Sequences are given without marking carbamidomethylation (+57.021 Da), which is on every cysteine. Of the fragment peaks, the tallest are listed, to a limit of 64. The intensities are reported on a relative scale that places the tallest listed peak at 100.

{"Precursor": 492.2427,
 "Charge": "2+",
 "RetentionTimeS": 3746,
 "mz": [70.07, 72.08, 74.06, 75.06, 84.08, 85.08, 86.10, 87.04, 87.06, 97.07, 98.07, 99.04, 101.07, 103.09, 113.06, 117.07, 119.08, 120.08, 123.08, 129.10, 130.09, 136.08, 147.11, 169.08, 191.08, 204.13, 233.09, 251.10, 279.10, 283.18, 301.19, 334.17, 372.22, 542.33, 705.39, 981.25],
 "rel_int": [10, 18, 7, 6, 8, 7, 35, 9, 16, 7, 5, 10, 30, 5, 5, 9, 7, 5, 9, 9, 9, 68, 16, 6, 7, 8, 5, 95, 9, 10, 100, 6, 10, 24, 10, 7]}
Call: DYYGLAPGK [0.99]
Modified residues: none
Mass error: -5.2 ppm
Matched intensity: 70%
Bond coverage: 6 of 8
Species: Chlamydomonas reinhardtii
Residues the ladder does not order: D1-Y2, G4-L5
Ions assigned:
y_3: 301.19
a_2: 251.10
immonium Y: 136.08
immonium L/I: 86.10
y_6: 542.33
y_1: 147.11
immonium P: 70.07
y_4: 372.22
y_3-H2O: 283.18
y_7: 705.39
b_2: 279.10
y_1-NH3: 130.09
y_1-H2O: 129.10
immonium K-NH3: 84.08
y_2: 204.13
int(YGL): 334.17

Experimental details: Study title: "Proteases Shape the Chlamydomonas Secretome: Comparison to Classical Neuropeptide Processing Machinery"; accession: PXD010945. The sample is from Chlamydomonas reinhardtii. Sample details: material: soluble secretome of mating gametes; extract: SDS-PAGE gel slice, tryptic digest. Proteolytic enzyme: trypsin. Data were collected on Orbitrap Fusion.